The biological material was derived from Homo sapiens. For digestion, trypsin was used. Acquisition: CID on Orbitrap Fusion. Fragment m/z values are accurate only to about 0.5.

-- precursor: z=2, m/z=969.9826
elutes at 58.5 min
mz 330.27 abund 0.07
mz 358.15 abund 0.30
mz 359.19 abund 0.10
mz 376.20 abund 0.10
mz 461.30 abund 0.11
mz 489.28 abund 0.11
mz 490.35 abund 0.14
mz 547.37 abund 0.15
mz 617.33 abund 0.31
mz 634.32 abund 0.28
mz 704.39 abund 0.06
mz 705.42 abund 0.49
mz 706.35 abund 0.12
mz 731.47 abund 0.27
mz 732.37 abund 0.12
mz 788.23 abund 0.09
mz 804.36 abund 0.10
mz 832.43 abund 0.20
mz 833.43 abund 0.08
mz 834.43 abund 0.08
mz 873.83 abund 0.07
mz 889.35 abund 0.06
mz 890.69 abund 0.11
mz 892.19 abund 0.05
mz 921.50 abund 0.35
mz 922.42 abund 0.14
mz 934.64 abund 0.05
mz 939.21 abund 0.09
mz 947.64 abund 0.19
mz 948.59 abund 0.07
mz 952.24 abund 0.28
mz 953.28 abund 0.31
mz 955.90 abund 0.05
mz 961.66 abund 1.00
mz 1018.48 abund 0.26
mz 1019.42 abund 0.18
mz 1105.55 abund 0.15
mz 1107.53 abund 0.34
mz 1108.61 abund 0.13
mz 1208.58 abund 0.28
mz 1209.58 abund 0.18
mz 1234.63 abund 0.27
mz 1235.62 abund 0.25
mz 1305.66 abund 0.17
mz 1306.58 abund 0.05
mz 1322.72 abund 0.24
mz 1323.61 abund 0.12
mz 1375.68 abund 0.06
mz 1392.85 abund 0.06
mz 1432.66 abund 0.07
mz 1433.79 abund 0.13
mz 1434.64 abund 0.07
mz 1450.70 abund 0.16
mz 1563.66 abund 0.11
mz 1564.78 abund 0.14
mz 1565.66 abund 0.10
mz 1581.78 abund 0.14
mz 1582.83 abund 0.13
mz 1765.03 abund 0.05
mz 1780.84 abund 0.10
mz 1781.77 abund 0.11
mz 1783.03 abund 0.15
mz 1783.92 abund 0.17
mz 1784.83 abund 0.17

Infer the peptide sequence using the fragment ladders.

From precursor m/z 969.9826 and charge 2+, the neutral mass comes to 1937.951 Da.

The y series goes from the C-terminus, and its starting value is water plus a proton (19.018):
y1 376.20: +357.18 = K(+229.16)
y2 490.35: +114.15 = N
y3 547.37: +57.02 = G
y4 634.32: +86.95 = S
y5 705.42: +71.10 = A
y6 834.43: +129.01 = E
y7 921.50: +87.07 = S
y ion 1107.53: +186.03 = a gap consistent with W, or A + D, or E + G, or S + V
y ion 1208.58: +101.05 = T
y ion 1322.72: +114.14 = N
y ion 1450.70: +127.98 = Q
y ion 1581.78: +131.08 = M
Interval from the last y ion to the full peptide (MH+): 357.18 = Q with the terminal +229.16

b ions: N-terminus first, starting mass one proton (1.007):
b1 358.15: +357.14 = Q with the terminal +229.16
b2 489.28: +131.13 = M
b3 617.33: +128.05 = Q
b4 731.47: +114.14 = N
b5 832.43: +100.96 = T
b6 889.35: +56.92 = G
b7 1018.48: +129.13 = E
b8 1105.55: +87.07 = S
b9 1234.63: +129.08 = E
b ion 1563.66: +329.03 = a gap that this step does not resolve
Beyond the last b ion, up to the whole peptide (MH+, less water): 357.29 = K(+229.16)

matched_peptide = (+229.16)-QMQNTGESEASGNK(+229.16); calculated_mass = 1937.952 Da.

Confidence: 99%
Fragment ions: [(330.27, "a1"), (358.15, "b1"), (359.19, "b1+i"), (376.20, "y1"), (461.30, "a2"), (489.28, "b2"), (490.35, "y2"), (547.37, "y3"), (617.33, "b3"), (634.32, "y4"), (705.42, "y5"), (706.35, "y5+i"), (731.47, "b4"), (732.37, "b4+i"), (804.36, "a5"), (832.43, "b5"), (833.43, "b5+i"), (834.43, "y6"), (889.35, "b6"), (921.50, "y7"), (922.42, "y7+i"), (1018.48, "b7"), (1019.42, "b7+i"), (1105.55, "b8"), (1107.53, "y9"), (1108.61, "y9+i"), (1208.58, "y10"), (1209.58, "y10+i"), (1234.63, "b9"), (1235.62, "b9+i"), (1305.66, "b10 or y11-NH3"), (1322.72, "y11"), (1323.61, "y11+i"), (1375.68, "b11-NH3"), (1450.70, "y12"), (1563.66, "b13"), (1564.78, "y13-NH3"), (1565.66, "y13-NH3+i"), (1581.78, "y13"), (1582.83, "y13+i")]